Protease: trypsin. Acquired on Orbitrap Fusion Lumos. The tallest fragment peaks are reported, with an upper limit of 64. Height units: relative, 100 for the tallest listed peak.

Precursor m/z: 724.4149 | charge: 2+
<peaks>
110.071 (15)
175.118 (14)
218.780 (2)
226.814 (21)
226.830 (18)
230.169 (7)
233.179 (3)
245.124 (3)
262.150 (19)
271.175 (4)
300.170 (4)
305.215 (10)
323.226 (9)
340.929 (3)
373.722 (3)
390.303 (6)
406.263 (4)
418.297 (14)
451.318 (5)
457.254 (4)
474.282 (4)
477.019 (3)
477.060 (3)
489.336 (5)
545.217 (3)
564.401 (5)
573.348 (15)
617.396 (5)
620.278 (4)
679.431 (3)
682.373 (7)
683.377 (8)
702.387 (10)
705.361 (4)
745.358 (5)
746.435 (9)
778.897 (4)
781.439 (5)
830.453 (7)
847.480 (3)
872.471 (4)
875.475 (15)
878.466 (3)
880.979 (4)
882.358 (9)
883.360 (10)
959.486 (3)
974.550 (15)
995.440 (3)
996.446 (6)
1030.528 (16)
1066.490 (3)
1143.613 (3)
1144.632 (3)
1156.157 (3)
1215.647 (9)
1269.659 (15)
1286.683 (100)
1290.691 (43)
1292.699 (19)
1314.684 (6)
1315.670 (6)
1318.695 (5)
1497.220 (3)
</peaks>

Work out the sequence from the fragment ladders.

Given a precursor m/z of 724.4149 and a charge of 2+, the neutral mass equals 1446.815 Da.

y series (read from the C-terminus; start 19.018, water plus a proton):
y1 175.118: +156.100 = R
y3 474.282: +299.164 = a mass that would fit L/I + W
y4 573.348: +99.066 = V
y5 702.387: +129.039 = E
y7 959.486: +257.099 = a mass that would fit A + W, or E + Q
y8 1030.528: +71.042 = A
Taking the last y ion from MH+ leaves 417.29 = L/I with the terminal +304.21

b ladder, starting at 1.007 for a proton, read from the N-terminus:
b1 418.297: +417.290 = L/I with the terminal +304.21
b2 489.336: +71.039 = A
b3 617.396: +128.060 = Q
b4 746.435: +129.039 = E
b5 875.475: +129.040 = E
b6 974.550: +99.075 = V
From the last b ion up to MH+ less water: 455.26 = a gap that this step does not resolve

From these steps alone: (+304.21)-LAQEEV<299.164>R. L stands for leucine or isoleucine, which have the same mass.

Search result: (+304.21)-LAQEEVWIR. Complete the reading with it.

Gap 299.164 -> WI (299.163)
Total: 1446.816 Da calculated, 1446.815 Da from the precursor.

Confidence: secure
Marked peaks:
| m/z | ion |
|---|---|
| 175.118 | y1 |
| 271.175 | y2-NH3 |
| 305.215 | tag ion |
| 390.303 | a1 |
| 418.297 | b1 |
| 457.254 | y3-NH3 |
| 474.282 | y3 |
| 489.336 | b2 |
| 573.348 | y4 |
| 617.396 | b3 |
| 702.387 | y5 |
| 746.435 | b4 |
| 847.480 | a5 |
| 875.475 | b5 |
| 959.486 | y7 |
| 974.550 | b6 |
| 1030.528 | y8 |
| 1143.613 | b7-NH3 |